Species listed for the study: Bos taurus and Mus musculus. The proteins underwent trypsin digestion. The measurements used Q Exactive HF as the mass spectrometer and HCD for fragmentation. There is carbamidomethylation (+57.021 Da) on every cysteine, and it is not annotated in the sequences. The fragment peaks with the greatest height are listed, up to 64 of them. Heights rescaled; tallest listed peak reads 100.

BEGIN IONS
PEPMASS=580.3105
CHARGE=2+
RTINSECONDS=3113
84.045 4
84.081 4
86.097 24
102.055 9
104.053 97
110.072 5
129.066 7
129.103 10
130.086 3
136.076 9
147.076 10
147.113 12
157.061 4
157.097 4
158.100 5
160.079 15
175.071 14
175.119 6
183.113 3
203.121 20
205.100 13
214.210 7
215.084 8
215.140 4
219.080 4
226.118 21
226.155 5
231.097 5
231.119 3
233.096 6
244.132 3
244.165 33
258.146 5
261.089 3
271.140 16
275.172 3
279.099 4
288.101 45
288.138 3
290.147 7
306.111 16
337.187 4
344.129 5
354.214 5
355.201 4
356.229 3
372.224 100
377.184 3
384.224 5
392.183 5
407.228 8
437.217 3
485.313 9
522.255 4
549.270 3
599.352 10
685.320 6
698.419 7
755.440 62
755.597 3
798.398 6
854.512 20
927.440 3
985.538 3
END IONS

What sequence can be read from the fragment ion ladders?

The precursor at m/z 580.3105, charge 2+, has a neutral mass of 1158.606 Da.

y-ion series, C-terminus onward, starting at 19.018 (water plus a proton):
y1 147.113: +128.095 = K
y2 275.172: +128.059 = Q
y3 372.224: +97.052 = P
y4 485.313: +113.089 = L/I
y5 599.352: +114.039 = N
y6 698.419: +99.067 = V
y7 755.440: +57.021 = G
y8 854.512: +99.072 = V
From the last y ion to the intact peptide (MH+): 305.10 = unidentified residues

b series from the N-terminal end, starting value H+ (1.007):
b2 175.071: +174.064 = maybe S + S
b3 306.111: +131.040 = M

Partial sequence: [gap 174.064]MVGVNLPQK. L = Leu or Ile.

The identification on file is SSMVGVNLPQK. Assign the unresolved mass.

The gap of 174.064 is SS, calculated 174.064.
Its calculated mass is 1158.607 Da, and the precursor gives 1158.606.

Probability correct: 0.99
Labelled peaks: 84.045 Imm-Q-NH3, 84.081 Imm-K-NH3, 86.097 Imm-L/I, 104.053 Imm-M, 129.103 y1-H2O, 130.086 y1-NH3, 147.076 a2, 147.113 y1, 157.061 b2-H2O, 157.097 internal VG, 175.071 b2, 219.080 internal SM, 226.118 internal PQ, 258.146 y2-NH3, 271.140 internal GVN, 275.172 y2, 288.101 b3-H2O, 288.138 internal MVG, 306.111 b3, 354.214 y3-H2O, 355.201 y3-NH3, 372.224 y3, 384.224 internal GVNL, 485.313 y4, 599.352 y5, 698.419 y6, 755.440 y7, 854.512 y8